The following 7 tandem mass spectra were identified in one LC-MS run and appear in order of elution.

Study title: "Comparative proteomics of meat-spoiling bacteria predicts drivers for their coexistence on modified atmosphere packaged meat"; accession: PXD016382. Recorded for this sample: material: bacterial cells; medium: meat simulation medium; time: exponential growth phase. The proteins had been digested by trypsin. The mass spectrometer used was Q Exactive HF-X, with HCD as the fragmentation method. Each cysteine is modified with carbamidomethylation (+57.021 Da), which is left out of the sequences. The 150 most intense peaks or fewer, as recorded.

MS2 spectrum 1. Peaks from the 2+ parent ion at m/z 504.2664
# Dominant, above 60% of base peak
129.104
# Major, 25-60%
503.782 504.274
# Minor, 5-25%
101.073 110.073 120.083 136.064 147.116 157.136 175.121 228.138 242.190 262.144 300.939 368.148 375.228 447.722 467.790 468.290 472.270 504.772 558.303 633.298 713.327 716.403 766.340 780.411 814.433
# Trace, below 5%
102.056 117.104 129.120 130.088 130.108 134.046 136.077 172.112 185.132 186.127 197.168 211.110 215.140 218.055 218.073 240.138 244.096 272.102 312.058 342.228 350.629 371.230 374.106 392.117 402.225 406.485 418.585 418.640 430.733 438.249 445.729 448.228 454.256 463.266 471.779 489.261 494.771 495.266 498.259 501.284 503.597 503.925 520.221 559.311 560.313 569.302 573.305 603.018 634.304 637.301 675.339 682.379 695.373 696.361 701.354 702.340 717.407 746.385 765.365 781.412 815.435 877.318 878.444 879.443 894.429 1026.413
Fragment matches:
134.046  y1 +D
262.144  y2 +K
375.228  y3 +L
637.301  y5 +M[Oxidation]D
766.340  y6 +E
894.429  y7 +K
447.722  y7 2+
242.190  b2 +LK
371.230  b3 +E
633.298  b5 +M[Oxidation]D
746.385  b6 +L
702.340  y6-CH4SO
569.302  b5-CH4SO
495.266  prec-H2O 2+
102.056  Imm-E
448.228  y7 2+ M+1
634.304  b5 M+1
Proposed peptide: LKEM[Oxidation]DLKD
Certainty: 0.99
Explained intensity: 15%

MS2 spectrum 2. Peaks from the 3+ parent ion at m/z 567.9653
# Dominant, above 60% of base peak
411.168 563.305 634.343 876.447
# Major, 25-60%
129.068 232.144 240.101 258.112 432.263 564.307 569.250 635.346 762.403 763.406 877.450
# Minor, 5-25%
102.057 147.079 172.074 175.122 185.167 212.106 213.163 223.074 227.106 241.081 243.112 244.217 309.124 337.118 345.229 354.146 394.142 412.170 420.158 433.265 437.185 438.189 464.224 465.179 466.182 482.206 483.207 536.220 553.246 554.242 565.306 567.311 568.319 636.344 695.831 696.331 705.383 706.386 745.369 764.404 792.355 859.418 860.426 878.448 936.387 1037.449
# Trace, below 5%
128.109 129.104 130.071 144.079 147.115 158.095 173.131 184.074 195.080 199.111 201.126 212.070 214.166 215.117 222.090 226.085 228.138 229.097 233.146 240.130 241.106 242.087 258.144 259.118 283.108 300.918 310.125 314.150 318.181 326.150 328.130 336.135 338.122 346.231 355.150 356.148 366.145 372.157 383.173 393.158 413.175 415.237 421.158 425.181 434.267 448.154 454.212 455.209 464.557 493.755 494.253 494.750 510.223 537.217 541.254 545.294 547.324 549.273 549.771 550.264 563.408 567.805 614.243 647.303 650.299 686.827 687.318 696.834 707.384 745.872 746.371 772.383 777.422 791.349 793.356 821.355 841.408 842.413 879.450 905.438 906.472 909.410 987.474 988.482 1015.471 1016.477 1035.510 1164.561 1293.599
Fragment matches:
147.115  y1 +K
318.181  y3 +NG
547.324  y5 +TK
777.422  y7 +TE
906.472  y8 +E
1035.510  y9 +E
1164.561  y10 +E
1293.599  y11 +E
647.303  y11 2+
695.831  y12 2+ +P
464.224  y12 3+
745.369  y13 2+ +V
213.163  b2 +VL
129.104  y1-H2O
686.827  y12-H2O 2+
687.318  y12-NH3 2+
185.167  a2
102.057  Imm-E
214.166  b2 M+1
464.557  y12 3+ M+1
696.331  y12 2+ M+1
696.834  y12 2+ M+2
745.872  y13 2+ M+1
746.371  y13 2+ M+2
Proposed peptide: VLVPEEEETETKNGK
Certainty: 0.90
Explained intensity: 10%
Probable second peptide in the scan: EQNGAAMSLGR (2+, m/z 567.28): y1 175.122, y2 232.144, b2 258.112, y3 345.229, b3 372.157, y4 432.263, y5 563.305, y6 634.343, y7 705.383, y8 762.403, y9 876.447

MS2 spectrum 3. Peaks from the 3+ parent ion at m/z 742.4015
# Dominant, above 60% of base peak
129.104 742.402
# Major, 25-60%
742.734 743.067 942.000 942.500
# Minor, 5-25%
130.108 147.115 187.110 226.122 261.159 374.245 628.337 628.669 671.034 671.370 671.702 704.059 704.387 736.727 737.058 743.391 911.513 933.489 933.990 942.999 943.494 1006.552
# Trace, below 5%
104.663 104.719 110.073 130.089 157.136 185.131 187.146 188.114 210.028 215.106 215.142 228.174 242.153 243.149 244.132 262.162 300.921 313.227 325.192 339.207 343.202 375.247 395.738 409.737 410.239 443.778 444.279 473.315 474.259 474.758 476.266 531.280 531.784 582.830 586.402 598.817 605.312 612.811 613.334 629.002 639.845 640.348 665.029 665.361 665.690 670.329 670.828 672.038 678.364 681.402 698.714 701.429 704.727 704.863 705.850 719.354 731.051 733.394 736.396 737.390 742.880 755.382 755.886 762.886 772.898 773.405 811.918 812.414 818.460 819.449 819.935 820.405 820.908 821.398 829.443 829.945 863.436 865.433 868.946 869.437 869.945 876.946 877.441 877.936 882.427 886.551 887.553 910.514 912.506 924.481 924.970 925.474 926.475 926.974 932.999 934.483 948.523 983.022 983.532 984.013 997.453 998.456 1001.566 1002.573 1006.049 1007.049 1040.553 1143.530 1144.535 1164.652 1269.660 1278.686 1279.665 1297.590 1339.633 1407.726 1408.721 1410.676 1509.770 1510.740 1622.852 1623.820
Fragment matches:
147.115  y1 +K
261.159  y2 +N
374.245  y3 +L
473.315  y4 +V
586.402  y5 +I
701.429  y6 +D
886.551  y8 +GK
443.778  y8 2+
1001.566  y9 +D
1164.652  y10 +Y
582.830  y10 2+
1278.686  y11 +N
639.845  y11 2+
1407.726  y12 +E
772.898  y13 2+ +H
829.443  y14 2+ +I
942.000  y16 2+ +PQ
628.337  y16 3+
1006.049  y17 2+ +K
671.034  y17 3+
704.059  y18 3+ +V
215.106  b2 +DV
343.202  b3 +K
681.402  b6 +PQI
818.460  b7 +H
409.737  b7 2+
474.259  b8 2+ +E
531.280  b9 2+ +N
612.811  b10 2+ +Y
1339.633  b11 +D
670.329  b11 2+
762.886  b13 2+ +GK
820.405  b14 2+ +D
876.946  b15 2+ +I
926.475  b16 2+ +V
983.022  b17 2+ +L
129.104  y1-H2O
130.089  y1-NH3
243.149  y2-H2O
244.132  y2-NH3
932.999  y16-H2O 2+
933.489  y16-NH3 2+
325.192  b3-H2O
187.110  a2
736.396  prec-H2O 3+
736.727  prec-NH3 3+
742.402  prec 3+
226.122  int. PQ
228.174  int. VK
242.153  int. QI
339.207  int. PQI
476.266  int. PQIH
605.312  int. PQIHE
719.354  int. PQIHEN
110.073  Imm-H
130.108  y1-H2O M+1
188.114  a2 M+1
262.162  y2 M+1
375.247  y3 M+1
410.239  b7 2+ M+1
444.279  y8 2+ M+1
474.758  b8 2+ M+1
531.784  b9 2+ M+1
628.669  y16 3+ M+1
629.002  y16 3+ M+2
640.348  y11 2+ M+1
670.828  b11 2+ M+1
671.370  y17 3+ M+1
671.702  y17 3+ M+2
672.038  y17 3+ M+3
737.058  prec-NH3 3+ M+1
737.390  prec-NH3 3+ M+2
742.734  prec 3+ M+1
743.067  prec 3+ M+2
773.405  y13 2+ M+1
820.908  b14 2+ M+1
829.945  y14 2+ M+1
877.441  b15 2+ M+1
877.936  b15 2+ M+2
887.553  y8 M+1
926.974  b16 2+ M+1
933.990  y16-NH3 2+ M+1
934.483  y16-NH3 2+ M+2
942.500  y16 2+ M+1
942.999  y16 2+ M+2
943.494  y16 2+ M+3
983.532  b17 2+ M+1
1002.573  y9 M+1
1006.552  y17 2+ M+1
1007.049  y17 2+ M+2
1408.721  y12 M+1
Proposed peptide: DVKPQIHENYDGKDIVLNK
Certainty: 0.99
Explained intensity: 84%

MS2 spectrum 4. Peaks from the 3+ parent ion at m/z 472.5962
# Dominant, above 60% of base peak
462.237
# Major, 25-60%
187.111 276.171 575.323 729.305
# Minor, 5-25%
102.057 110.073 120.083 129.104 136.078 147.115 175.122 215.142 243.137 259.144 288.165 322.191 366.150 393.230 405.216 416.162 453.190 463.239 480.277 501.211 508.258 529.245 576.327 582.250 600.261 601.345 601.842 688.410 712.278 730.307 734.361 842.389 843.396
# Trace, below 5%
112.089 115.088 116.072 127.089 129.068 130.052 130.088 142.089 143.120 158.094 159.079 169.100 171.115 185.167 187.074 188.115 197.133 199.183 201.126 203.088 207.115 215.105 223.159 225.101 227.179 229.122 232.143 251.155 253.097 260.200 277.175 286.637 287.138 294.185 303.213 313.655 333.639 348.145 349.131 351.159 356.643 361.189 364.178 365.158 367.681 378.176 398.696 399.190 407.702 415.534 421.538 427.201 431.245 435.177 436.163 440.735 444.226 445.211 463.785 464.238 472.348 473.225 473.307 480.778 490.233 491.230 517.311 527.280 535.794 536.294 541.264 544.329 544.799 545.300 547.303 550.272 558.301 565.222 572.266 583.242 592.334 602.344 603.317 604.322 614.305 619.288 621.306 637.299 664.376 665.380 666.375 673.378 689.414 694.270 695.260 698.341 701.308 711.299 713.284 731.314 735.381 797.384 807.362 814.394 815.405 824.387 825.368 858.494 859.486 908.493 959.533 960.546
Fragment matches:
147.115  y1 +K
294.185  y2 +F
431.245  y3 +H
544.329  y4 +I
673.378  y5 +E
858.494  y7 +GK
959.533  y8 +T
480.277  y8 2+
544.799  y9 2+ +E
601.345  y10 2+ +L
215.105  b2 +DV
129.104  y1-H2O
130.088  y1-NH3
535.794  y9-H2O 2+
592.334  y10-H2O 2+
187.111  a2
102.057  Imm-E
110.073  Imm-H
120.083  Imm-F
188.115  a2 M+1
480.778  y8 2+ M+1
536.294  y9-H2O 2+ M+1
545.300  y9 2+ M+1
601.842  y10 2+ M+1
602.344  y10 2+ M+2
Proposed peptide: DVLETGKEIHFK
Certainty: 0.90
Explained intensity: 19%
Probable second peptide in the scan: NNHSFEIIGETR (3+, m/z 472.91): y1 175.122, y2 276.171, y3 405.216, b4 453.190, y4 462.237, y5 575.323, b5 600.261, y6 688.410, b6 729.305, b7 842.389

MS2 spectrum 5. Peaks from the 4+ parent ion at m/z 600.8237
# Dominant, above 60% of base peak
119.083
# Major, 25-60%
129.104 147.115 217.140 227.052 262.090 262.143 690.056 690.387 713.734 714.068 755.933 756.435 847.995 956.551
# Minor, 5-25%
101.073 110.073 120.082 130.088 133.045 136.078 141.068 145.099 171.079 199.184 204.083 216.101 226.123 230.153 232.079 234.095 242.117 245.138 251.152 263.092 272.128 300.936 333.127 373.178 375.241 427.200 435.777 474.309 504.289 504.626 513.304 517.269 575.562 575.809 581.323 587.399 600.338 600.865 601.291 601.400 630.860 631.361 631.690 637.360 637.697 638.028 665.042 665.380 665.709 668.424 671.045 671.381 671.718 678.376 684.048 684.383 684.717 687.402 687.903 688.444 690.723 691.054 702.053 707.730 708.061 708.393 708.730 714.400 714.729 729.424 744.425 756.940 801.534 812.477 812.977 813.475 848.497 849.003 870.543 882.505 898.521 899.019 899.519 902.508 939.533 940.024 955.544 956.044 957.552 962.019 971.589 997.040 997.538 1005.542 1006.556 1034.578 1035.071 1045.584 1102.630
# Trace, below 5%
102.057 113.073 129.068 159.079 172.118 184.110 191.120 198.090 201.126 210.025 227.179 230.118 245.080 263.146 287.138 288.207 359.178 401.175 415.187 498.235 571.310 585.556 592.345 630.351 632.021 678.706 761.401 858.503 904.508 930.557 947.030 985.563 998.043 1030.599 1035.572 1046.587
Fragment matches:
147.115  y1 +K
262.143  y2 +D
1005.542  y9
581.323  y10 2+ +R
630.860  y11 2+ +V
687.402  y12 2+ +L
755.933  y13 2+ +H
504.289  y13 3+
812.477  y14 2+ +L
847.995  y15 2+ +A
898.521  y16 2+ +T
955.544  y17 2+ +N
637.360  y17 3+
671.045  y18 3+ +T
1034.578  y19 2+ +G
690.056  y19 3+
713.734  y20 3+ +A
575.562  y21 4+ +C
262.090  b2 +TC
333.127  b3 +A
129.104  y1-H2O
130.088  y1-NH3
373.178  y3-H2O
947.030  y17-NH3 2+
997.040  b19-NH3 2+
234.095  a2
230.118  int. AGT
287.138  int. NTA
102.057  Imm-E
110.073  Imm-H
120.082  Imm-F
133.045  Imm-C(cam)
263.092  b2 M+1
263.146  y2 M+1
504.626  y13 3+ M+1
575.809  y21 4+ M+1
631.361  y11 2+ M+1
637.697  y17 3+ M+1
638.028  y17 3+ M+2
671.381  y18 3+ M+1
671.718  y18 3+ M+2
687.903  y12 2+ M+1
690.387  y19 3+ M+1
690.723  y19 3+ M+2
691.054  y19 3+ M+3
714.068  y20 3+ M+1
714.400  y20 3+ M+2
714.729  y20 3+ M+3
756.435  y13 2+ M+1
756.940  y13 2+ M+2
812.977  y14 2+ M+1
813.475  y14 2+ M+2
848.497  y15 2+ M+1
849.003  y15 2+ M+2
899.019  y16 2+ M+1
899.519  y16 2+ M+2
956.044  y17 2+ M+1
997.538  b19-NH3 2+ M+1
998.043  b19-NH3 2+ M+2
1035.071  y19 2+ M+1
1035.572  y19 2+ M+2
Proposed peptide: TCAGTNTALHLVRPLGFSLEDK
Certainty: 0.99
Explained intensity: 52%
Probable second peptide in the scan: MIGGIVLPDSAK (2+, m/z 600.85): b4 359.178, y5 517.269, y6 630.351, y7 729.424, y10 956.551

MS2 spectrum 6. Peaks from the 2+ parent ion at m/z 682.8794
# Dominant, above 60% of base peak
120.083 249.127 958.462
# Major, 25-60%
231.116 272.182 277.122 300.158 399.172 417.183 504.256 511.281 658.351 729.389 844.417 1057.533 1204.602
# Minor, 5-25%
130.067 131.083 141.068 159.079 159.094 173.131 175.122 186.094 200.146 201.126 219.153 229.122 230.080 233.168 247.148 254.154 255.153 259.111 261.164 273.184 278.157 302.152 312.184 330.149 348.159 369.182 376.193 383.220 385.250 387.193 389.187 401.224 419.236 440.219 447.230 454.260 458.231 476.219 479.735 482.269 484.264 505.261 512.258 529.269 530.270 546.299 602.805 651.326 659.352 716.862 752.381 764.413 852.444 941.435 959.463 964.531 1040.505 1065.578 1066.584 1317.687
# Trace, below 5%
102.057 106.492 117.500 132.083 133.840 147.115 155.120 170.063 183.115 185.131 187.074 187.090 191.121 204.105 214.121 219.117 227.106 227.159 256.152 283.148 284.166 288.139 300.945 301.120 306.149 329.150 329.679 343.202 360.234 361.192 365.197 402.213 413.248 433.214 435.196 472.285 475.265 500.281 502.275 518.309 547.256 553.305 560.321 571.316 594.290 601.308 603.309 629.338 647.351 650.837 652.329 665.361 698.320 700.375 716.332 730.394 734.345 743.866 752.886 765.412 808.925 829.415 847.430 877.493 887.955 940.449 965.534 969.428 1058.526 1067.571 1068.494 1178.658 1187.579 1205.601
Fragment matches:
147.115  y1 +K
278.157  y2 +M
504.256  y4 +PE
651.326  y5 +F
764.413  y6 +I
877.493  y7 +L
964.531  y8 +S
1065.578  y9 +T
1178.658  y10 +L
401.224  b3 +WLT
389.187  y3-H2O
272.182  a2
102.057  Imm-E
120.083  Imm-F
159.094  Imm-W
273.184  a2 M+1
505.261  y4 M+1
652.329  y5 M+1
765.412  y6 M+1
965.534  y8 M+1
1066.584  y9 M+1
Proposed peptide: WLTSLIFPEMK
Certainty: 0.90
Explained intensity: 15%

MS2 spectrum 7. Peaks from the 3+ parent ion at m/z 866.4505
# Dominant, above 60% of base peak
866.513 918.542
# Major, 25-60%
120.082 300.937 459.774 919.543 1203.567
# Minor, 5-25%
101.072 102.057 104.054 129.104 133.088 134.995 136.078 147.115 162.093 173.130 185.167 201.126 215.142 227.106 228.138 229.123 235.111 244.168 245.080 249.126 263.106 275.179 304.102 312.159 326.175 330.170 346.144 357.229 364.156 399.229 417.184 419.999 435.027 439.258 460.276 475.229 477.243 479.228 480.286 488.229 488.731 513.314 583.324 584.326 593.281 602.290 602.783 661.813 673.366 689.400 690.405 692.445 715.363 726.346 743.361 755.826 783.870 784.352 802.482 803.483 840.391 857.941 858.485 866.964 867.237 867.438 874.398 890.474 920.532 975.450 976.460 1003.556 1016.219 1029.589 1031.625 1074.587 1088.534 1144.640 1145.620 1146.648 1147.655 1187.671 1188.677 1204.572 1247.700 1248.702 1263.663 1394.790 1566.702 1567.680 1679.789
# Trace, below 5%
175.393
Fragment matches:
147.115  y1 +K
480.286  y4 +YAV
692.445  y6 +VL
918.542  y8 +PE
459.774  y8 2+
1031.625  y9 +L
1146.648  y10 +D
1247.700  y11 +T
1394.790  y12 +F
357.229  b3 +SRL
583.324  b5 +PE
743.361  b6 +C
874.398  b7 +M
975.450  b8 +T
488.229  b8 2+
1088.534  b9 +L
1203.567  b10 +D
602.290  b10 2+
726.346  b12 2+ +FT
1566.702  b13 +D
783.870  b13 2+
1679.789  b14 +L
840.391  b14 2+
129.104  y1-H2O
803.483  y7-H2O
479.228  b8-H2O 2+
593.281  b10-H2O 2+
715.363  a6
201.126  int. LD-CO
215.142  int. TL
227.106  int. PE
229.123  int. LD
235.111  int. YA
249.126  int. FT
263.106  int. DF
312.159  int. TLD-H2O
326.175  int. DLP
330.170  int. TLD
346.144  int. DFT-H2O
364.156  int. DFT
439.258  int. LPEV
477.243  int. TLDF
673.366  int. PEVLYA
102.057  Imm-E
104.054  Imm-M
120.082  Imm-F
136.078  Imm-Y
460.276  y8 2+ M+1
488.731  b8 2+ M+1
584.326  b5 M+1
919.543  y8 M+1
976.460  b8 M+1
1147.655  y10 M+1
1204.572  b10 M+1
1248.702  y11 M+1
Proposed peptide: SRLPECMTLDFTDLPEVLYAVK
Certainty: 0.99
Explained intensity: 62%